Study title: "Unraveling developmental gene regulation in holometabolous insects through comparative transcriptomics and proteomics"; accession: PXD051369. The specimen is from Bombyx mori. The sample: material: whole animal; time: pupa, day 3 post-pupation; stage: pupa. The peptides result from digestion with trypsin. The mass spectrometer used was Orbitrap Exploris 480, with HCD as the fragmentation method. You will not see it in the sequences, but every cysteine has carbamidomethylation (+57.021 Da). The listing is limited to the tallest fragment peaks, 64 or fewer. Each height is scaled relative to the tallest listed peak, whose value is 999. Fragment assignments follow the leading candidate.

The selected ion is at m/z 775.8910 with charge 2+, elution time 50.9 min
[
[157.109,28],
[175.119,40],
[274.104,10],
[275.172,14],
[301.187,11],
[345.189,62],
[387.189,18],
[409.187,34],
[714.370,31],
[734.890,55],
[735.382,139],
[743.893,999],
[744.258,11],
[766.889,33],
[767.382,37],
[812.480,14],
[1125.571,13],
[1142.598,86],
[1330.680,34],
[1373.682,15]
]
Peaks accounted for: y1 175.119 | y3 409.187 | b7 812.480 | b10 1142.598 | y1-H2O 157.109 | y3-CH4SO 345.189 | y12-CH4SO 1330.680 | b10-NH3 1125.571 | precursor-CH4SO++ 743.893 | precursor-H2O++ 766.889 | precursor-NH3++ 767.382
ID: RPVQALFSQDSM[+15.9949]R [90%]
Calculated mass: 1549.7671 Da; Backbone bonds with an ion: 3 of 12; Precursor neutral mass: 1549.767 Da; Order taken from the database: R1-F7, S8-D10, S11-M12